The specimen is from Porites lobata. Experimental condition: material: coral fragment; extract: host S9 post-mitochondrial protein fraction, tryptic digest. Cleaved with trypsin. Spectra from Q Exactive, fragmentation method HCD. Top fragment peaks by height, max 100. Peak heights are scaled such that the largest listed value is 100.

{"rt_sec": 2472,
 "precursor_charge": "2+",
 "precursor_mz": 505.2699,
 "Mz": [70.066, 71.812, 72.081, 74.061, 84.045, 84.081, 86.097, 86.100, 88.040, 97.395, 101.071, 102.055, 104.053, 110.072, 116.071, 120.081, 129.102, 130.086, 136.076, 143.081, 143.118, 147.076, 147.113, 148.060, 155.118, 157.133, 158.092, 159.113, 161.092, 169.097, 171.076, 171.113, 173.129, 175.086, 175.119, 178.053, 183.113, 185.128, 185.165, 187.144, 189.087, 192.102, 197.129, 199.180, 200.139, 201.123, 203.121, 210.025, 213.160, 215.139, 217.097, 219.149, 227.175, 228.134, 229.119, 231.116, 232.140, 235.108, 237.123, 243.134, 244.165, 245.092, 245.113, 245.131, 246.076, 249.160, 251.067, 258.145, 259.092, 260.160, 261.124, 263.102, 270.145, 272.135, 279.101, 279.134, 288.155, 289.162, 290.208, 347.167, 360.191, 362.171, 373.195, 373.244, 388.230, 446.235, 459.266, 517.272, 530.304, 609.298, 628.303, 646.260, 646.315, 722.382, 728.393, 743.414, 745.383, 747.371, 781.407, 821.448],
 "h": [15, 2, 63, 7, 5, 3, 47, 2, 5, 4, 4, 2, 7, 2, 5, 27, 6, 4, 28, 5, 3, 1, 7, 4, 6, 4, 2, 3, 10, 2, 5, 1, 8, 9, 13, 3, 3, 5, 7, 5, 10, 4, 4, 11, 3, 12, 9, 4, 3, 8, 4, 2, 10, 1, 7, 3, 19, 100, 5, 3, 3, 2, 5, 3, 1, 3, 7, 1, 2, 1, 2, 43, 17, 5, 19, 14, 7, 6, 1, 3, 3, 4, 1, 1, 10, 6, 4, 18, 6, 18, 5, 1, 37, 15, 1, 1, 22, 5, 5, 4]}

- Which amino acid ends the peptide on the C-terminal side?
  Arginine, symbol R.

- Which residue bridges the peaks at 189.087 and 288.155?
  Delta = 99.068; match: valine (V) (residue mass 99.068).

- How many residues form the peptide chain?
  9 residues in total.

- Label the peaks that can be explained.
  175.12,y1+
232.14,y2+
347.17,y3+
446.24,y4+
609.30,y5+
722.38,y6+
821.45,y7+
189.09,b2+
288.16,b3+
158.09,y1-NH3+
171.08,b2-H2O+
270.15,b3-H2O+
74.06,a1+
161.09,a2+
260.16,a3+
72.08,imm(V)
86.10,imm(L/I)
88.04,imm(D)
136.08,imm(Y)

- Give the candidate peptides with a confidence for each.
  TSVLYVDGR, high

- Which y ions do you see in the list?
  y1, y2, y3, y4, y5, y6 and y7.